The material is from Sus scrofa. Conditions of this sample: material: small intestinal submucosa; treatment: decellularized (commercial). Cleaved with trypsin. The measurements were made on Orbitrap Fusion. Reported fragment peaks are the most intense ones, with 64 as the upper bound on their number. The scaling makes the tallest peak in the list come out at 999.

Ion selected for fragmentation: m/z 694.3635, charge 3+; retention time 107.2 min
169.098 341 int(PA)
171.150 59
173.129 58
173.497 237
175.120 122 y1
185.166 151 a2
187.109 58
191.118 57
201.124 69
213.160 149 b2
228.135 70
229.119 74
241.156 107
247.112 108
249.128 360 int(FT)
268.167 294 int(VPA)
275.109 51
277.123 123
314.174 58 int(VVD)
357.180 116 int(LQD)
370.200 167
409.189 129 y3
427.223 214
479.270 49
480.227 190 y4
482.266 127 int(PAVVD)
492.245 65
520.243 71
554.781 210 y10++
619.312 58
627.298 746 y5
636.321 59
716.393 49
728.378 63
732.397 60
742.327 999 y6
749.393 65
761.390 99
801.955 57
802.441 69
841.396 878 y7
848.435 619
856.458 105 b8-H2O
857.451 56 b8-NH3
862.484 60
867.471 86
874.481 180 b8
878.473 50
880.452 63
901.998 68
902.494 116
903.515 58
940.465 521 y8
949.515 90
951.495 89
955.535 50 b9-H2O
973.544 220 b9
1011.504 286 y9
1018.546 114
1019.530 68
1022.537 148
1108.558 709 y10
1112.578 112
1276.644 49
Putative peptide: VILQDFTGVPAVVDFAAM[Dioxidation]R
Estimated probability: 90%
PTMs: dioxidation on M18 | Formula: C94H149N23O28S | Calculated mass: 2080.0663 Da | Error: +1.1 ppm | Matched intensity: 64% | Bond coverage: 11 of 18 | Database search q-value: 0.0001 | Neutral mass: 2080.069 Da | Stretches of unproven order: V1-I2, L3-G8, A17-M18